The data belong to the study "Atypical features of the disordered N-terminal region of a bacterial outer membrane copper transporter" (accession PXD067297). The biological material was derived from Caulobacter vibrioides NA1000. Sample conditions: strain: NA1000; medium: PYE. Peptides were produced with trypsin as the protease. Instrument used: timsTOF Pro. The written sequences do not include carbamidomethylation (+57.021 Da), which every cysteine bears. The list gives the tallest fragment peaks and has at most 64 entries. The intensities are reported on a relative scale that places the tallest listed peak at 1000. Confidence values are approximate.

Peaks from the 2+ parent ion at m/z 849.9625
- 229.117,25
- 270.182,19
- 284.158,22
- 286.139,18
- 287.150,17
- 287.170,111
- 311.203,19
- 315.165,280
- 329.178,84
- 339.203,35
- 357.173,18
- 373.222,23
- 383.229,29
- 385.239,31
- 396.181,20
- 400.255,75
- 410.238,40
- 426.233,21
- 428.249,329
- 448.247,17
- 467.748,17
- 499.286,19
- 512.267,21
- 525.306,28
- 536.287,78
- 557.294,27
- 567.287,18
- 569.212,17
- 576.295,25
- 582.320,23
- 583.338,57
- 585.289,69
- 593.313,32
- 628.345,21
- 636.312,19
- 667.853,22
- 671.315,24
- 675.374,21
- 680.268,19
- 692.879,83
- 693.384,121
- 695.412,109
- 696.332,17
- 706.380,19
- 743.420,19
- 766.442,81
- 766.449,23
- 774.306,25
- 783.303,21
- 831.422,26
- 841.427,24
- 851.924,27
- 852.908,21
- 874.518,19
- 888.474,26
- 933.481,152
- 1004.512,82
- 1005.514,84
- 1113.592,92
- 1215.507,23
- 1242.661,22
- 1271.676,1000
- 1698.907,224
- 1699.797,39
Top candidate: SGAVLPGIAPSNVYPTR - very high, 99%
Calculated monoisotopic mass: 1697.9101 Da
Matched intensity: 64%
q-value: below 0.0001
Protein match: CoA-transferase family III protein (CCNA_03677, A0A0H3CE04)
Residues whose order the peaks leave open: S1-V4, P10-V13, P15-R17
Peak annotations: {"287.170": "a4", "315.165": "b4", "339.203": "int(PGIA)", "373.222": "y3", "400.255": "a5", "410.238": "b5-H2O", "428.249": "b5", "525.306": "b6", "536.287": "y4", "582.320": "b7", "692.879": "y13^2", "693.384": "y13^2+i", "695.412": "b8", "766.449": "b9", "933.481": "y8", "1004.512": "y9", "1005.514": "y9+i", "1271.676": "y12"}